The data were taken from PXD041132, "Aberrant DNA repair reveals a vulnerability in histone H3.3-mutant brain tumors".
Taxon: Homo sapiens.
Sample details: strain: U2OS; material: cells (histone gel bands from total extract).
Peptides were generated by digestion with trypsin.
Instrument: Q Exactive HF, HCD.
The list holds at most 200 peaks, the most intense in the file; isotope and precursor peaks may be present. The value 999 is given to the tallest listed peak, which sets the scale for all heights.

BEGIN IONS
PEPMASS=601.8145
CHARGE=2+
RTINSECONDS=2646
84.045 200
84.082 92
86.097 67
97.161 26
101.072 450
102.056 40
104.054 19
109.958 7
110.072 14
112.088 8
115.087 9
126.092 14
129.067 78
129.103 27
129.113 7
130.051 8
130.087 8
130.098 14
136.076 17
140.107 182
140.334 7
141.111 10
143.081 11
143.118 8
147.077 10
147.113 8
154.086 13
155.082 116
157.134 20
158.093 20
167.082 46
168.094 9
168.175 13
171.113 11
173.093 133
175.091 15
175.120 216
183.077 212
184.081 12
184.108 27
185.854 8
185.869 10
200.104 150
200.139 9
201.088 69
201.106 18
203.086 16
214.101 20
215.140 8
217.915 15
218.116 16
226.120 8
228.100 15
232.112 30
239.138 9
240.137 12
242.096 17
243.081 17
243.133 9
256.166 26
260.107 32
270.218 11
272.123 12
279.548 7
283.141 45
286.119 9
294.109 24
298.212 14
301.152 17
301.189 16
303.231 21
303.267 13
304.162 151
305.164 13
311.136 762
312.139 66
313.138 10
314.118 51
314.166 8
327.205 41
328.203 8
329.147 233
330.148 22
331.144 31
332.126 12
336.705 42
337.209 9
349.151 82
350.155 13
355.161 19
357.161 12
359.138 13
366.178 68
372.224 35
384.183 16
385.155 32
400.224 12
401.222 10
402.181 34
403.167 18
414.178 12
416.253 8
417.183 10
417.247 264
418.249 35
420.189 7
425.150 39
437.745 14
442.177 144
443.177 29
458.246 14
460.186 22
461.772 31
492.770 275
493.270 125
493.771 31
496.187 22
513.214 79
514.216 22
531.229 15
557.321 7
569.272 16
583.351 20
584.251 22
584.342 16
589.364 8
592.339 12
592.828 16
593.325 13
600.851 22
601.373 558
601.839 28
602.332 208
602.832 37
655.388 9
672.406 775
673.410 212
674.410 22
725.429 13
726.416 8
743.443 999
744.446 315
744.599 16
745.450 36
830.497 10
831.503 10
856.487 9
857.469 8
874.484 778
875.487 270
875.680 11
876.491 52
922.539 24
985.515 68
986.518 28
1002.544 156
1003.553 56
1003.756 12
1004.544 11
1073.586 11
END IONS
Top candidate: EAQMAAK(prop)LER, fairly confident, 90%
Modified residues: propionylation on K7
Theoretical neutral mass: 1201.6125 Da
Error: +1.6 ppm
Backbone bonds with an ion: 8 of 9
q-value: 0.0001
Protein match: Stathmin (STMN1, P16949)
Protein's organism: Homo sapiens
Measured neutral mass: 1201.614 Da
Peaks accounted for:
- y1, 175.120
- y2, 304.162
- y3, 417.247
- y5, 672.406
- y5++, 336.705
- y6, 743.443
- y6++, 372.224
- y7, 874.484
- y7++, 437.745
- y8, 1002.544
- y9, 1073.586
- b2, 201.088
- b3, 329.147
- b4, 460.186
- b5, 531.229
- y1-NH3, 158.093
- y3-NH3, 400.224
- y4-NH3, 584.342
- y6-H2O, 725.429
- y6-NH3, 726.416
- y8-NH3, 985.515
- y8-H2O++, 492.770
- b2-H2O, 183.077
- b3-H2O, 311.136
- b4-H2O, 442.177
- b5-H2O, 513.214
- b6-H2O, 584.251
- a1, 102.056
- a2, 173.093
- a3, 301.152
- internal AA-CO, 115.087
- internal AA, 143.081
- internal MA-CO, 175.091
- internal AQ, 200.104
- internal MA, 203.086
- internal LE-CO, 215.140
- internal QM-CO, 232.112
- internal LE, 243.133
- internal AK(prop), 256.166
- internal QM, 260.107
- internal K(prop)L-CO, 270.218
- internal K(prop)L, 298.212
- internal AAK(prop), 327.205
- internal AQM, 331.144
- internal AQMA, 402.181
- internal MAAK(prop), 458.246
- imm E-H2O, 84.045
- imm L/I, 86.097
- imm Q, 101.072
- imm M, 104.054
- imm R-NH3, 112.088
- imm R, 129.113
- b2-H2O iso1, 184.081
- internal AQ iso1, 201.106
- y2 iso1, 305.164
- b3-H2O iso1, 312.139
- b3 iso1, 330.148
- y5++ iso1, 337.209
- y3 iso1, 418.249
- b4-H2O iso1, 443.177
- y8-H2O++ iso1, 493.270
- y8-H2O++ iso2, 493.771
- b5-H2O iso1, 514.216
- y5 iso1, 673.410
- y5 iso2, 674.410
- y6 iso1, 744.446
- y6 iso2, 745.450
- y7 iso1, 875.487
- y7 iso2, 876.491
- y8-NH3 iso1, 986.518
- y8 iso1, 1003.553